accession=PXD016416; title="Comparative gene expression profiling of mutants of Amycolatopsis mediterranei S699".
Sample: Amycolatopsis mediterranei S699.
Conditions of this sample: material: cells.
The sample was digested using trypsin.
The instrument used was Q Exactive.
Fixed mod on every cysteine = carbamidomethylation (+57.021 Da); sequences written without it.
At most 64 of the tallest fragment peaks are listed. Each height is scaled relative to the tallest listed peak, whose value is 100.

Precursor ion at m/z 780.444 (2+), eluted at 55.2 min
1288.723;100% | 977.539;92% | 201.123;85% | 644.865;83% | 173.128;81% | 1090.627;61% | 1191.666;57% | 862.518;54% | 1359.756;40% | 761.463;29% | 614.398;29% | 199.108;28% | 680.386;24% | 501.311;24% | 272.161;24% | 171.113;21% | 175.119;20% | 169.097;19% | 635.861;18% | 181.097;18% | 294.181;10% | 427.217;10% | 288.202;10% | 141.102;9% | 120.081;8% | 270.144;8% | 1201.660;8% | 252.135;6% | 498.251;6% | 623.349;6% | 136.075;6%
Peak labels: 120.081 = imm F, 141.102 = internal-AP-CO, 169.097 = internal-AP, 171.113 = internal-VA, 173.128 = a2, 175.119 = y1, 181.097 = internal-PT-H2O, 199.108 = internal-PT, 201.123 = b2, 252.135 = internal-APT-H2O, 270.144 = internal-APT, 272.161 = b3, 288.202 = y2, 427.217 = internal-PTLD, 501.311 = y4, 614.398 = y5, 635.861 = y11-H2O^2, 644.865 = y11^2, 680.386 = y12^2, 761.463 = y6, 862.518 = y7, 977.539 = y8, 1090.627 = y9, 1191.666 = y10, 1288.723 = y11, 1359.756 = y12
Top candidate: TVAPTLDTFLNVIR [high]
Modifications: none
Molecular formula: C71H118N18O21
Theoretical neutral mass: 1558.8719 Da
Bonds covered: 11 of 13
Taxon: Amycolatopsis mediterranei
Neutral mass: 1558.873 Da